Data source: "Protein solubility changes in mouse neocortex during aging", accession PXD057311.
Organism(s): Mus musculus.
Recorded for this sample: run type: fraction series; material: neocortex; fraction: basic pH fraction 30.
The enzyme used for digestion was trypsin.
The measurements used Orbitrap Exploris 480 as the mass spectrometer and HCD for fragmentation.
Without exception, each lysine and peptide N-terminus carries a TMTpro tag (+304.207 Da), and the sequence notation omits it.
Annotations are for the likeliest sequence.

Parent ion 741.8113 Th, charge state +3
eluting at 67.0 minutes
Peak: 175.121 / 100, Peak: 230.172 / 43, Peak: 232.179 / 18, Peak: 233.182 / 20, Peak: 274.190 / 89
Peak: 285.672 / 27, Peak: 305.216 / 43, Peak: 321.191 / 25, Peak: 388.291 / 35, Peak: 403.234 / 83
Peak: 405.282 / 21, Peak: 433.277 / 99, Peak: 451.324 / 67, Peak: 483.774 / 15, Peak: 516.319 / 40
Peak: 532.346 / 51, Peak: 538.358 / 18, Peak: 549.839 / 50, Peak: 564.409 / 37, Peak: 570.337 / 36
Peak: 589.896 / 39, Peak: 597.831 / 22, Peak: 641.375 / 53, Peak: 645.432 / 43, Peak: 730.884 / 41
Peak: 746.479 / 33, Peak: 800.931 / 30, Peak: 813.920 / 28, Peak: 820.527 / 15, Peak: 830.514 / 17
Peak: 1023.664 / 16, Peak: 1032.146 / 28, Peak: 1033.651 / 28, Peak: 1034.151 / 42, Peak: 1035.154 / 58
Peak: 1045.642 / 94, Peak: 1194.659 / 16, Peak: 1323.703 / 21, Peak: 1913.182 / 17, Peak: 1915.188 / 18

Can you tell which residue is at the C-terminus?
Lysine (K).

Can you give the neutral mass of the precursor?
In daltons, 2222.412, from (m/z − 1.00728) × 3.

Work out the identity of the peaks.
[(305.22, "intact tag"), (405.28, "a1"), (433.28, "b1"), (451.32, "y1"), (532.35, "b2"), (564.41, "y2"), (589.90, "b5(2+)"), (645.43, "b3"), (746.48, "b4"), (820.53, "y4"), (830.51, "b9(2+)"), (1045.64, "y6")]

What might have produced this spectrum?
QVLTKPQQQIK - 99%

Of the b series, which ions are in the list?
b1, b2, b3, b4, b5 and b9.